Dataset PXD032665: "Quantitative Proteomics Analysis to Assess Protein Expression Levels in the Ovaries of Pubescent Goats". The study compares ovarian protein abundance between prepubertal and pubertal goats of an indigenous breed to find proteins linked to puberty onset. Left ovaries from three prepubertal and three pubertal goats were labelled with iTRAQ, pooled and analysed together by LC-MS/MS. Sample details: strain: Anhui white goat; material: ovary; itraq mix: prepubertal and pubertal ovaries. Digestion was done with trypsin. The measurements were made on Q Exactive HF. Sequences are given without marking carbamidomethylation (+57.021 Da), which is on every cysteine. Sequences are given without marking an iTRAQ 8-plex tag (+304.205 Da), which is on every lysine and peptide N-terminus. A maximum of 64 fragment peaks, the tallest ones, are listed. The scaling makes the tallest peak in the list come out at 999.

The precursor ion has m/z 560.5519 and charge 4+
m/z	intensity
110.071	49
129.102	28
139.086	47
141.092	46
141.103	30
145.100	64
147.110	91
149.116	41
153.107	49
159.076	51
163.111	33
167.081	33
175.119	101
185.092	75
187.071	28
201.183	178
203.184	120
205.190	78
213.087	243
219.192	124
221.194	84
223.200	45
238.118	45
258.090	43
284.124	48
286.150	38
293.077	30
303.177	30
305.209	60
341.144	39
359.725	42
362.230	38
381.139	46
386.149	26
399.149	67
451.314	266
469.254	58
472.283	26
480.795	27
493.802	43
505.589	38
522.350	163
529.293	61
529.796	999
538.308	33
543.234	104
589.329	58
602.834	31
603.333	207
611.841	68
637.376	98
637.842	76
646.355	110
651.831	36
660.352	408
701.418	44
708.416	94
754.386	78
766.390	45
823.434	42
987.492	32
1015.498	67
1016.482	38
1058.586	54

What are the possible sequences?
GTVRPAGDFNPDADAK (prob. 99%)

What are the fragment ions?
internal DA-CO (159.08); internal PD-CO (185.09); internal DA (187.07); internal PD (213.09); internal PDA (284.12); cleaved tag (305.21); internal PAGD (341.14); b(4)^2+ (359.73); b(1) (362.23); internal PDAD (399.15); y(1) (451.31); b(7)^2+ (472.28); y(2) (522.35); b(8)^2+ (529.80); b(9)^2+ (603.33); y(3) (637.38); b(10)-NH3^2+ (651.83); b(10)^2+ (660.35); b(4)-NH3 (701.42); y(4) (708.42); b(12)^2+ (766.39); y(5) (823.43); b(8) (1058.59)

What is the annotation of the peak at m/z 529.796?
m/z 529.796: b(8)^2+, the first 8 residues (GTVRPAGD), charge 2+.

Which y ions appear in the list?
y1, y2, y3, y4 and y5.

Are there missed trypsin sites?
There are none.

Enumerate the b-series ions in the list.
b1, b4, b7, b8, b9, b10 and b12.